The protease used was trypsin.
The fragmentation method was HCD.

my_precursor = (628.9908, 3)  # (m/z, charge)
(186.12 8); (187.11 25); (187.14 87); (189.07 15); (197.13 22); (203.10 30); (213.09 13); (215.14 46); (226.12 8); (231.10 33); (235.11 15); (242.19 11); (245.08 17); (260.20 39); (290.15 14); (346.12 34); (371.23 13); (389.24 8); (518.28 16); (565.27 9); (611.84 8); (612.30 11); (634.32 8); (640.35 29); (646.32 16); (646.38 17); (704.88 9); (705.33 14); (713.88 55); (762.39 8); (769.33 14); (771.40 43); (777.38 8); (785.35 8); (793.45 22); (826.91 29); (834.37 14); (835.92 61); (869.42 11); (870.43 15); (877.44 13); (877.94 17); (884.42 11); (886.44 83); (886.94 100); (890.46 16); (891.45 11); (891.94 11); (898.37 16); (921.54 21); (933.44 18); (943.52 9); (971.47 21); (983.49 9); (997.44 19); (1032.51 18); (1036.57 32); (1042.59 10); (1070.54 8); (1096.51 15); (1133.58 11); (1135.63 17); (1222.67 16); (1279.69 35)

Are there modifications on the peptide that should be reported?
No, none.

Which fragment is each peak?
260.20 -> y2 +LK, 389.24 -> y3 +E, 518.28 -> y4 +E, 646.38 -> y5 +K, 793.45 -> y6 +F, 921.54 -> y7 +K, 1036.57 -> y8 +D, 1135.63 -> y9 +V, 1222.67 -> y10 +S, 611.84 -> y10^2, 1279.69 -> y11 +G, 640.35 -> y11^2, 713.88 -> y12^2 +F, 771.40 -> y13^2 +D, 835.92 -> y14^2 +E, 886.44 -> y15^2 +T, 215.14 -> b2 +IT, 242.19 -> y2-H2O, 371.23 -> y3-H2O, 704.88 -> y12-H2O^2, 762.39 -> y13-H2O^2, 826.91 -> y14-H2O^2, 877.44 -> y15-H2O^2, 197.13 -> b2-H2O, 187.14 -> a2, 187.11 -> int. SV, 203.10 -> int. TE-CO, 213.09 -> int. TE-H2O, 231.10 -> int. TE, 245.08 -> int. ED, 346.12 -> int. TED, 877.94 -> y15-H2O^2+i, 886.94 -> y15^2+i

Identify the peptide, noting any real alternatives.
ITEDFGSVDKFKEELK, probability 99%

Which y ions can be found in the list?
y2, y3, y4, y5, y6, y7, y8, y9, y10, y11, y12, y13, y14 and y15.

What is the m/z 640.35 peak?
The peak at m/z 640.35 is y11^2: the last 11 residues (GSVDKFKEELK), charge 2+.

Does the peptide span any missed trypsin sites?
2, located after K10 and K12.

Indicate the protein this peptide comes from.
Superoxide dismutase (sodB, Q8KD44), residues 102 to 117.